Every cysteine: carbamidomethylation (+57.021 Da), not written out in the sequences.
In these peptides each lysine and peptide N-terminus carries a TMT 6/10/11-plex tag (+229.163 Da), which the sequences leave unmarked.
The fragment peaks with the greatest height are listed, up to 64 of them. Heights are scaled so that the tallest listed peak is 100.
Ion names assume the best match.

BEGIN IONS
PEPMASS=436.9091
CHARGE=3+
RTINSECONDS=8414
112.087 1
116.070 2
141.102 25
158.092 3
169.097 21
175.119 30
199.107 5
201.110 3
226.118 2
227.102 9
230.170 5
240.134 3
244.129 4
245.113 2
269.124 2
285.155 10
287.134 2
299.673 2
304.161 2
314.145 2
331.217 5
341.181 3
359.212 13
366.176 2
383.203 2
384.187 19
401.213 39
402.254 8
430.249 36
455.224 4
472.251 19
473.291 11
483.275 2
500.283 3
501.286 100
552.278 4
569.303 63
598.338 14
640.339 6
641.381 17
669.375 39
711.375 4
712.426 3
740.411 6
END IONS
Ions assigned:
- 112.087: immonium R-NH3
- 141.102: AP-CO internal
- 158.092: y1-NH3+
- 169.097: AP internal
- 175.119: y1+
- 199.107: PE-CO internal
- 201.110: y3++
- 227.102: PE internal
- 230.170: intact tag
- 240.134: AAP internal
- 285.155: y5++
- 287.134: y2-NH3+
- 304.161: y2+
- 331.217: a1+
- 359.212: b1+
- 383.203: y3-H2O+
- 384.187: y3-NH3+
- 401.213: y3+
- 402.254: a2+
- 430.249: b2+
- 455.224: y4-NH3+
- 472.251: y4+
- 473.291: a3+
- 483.275: b3-H2O+
- 501.286: b3+
- 552.278: y5-NH3+
- 569.303: y5+
- 598.338: b4+
- 640.339: y6+
- 641.381: a5+
- 669.375: b5+
- 711.375: y7+
- 740.411: b6+
Top hit: EAAPAAPAPER
Reliability: 0.99
Formula: C54[13C]4H94N15[15N]O18
Error: +1.4 ppm
Matched intensity: 95%
Bond coverage: 10 of 10
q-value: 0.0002
Organism: Chlamydomonas reinhardtii
Residues whose order the peaks leave open: none

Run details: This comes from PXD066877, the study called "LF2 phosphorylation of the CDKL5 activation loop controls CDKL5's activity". organism=Chlamydomonas reinhardtii. Sample conditions: method: TMT 6-plex, Q Exactive Plus. Protein digestion was performed with trypsin. Fragmentation method: HCD.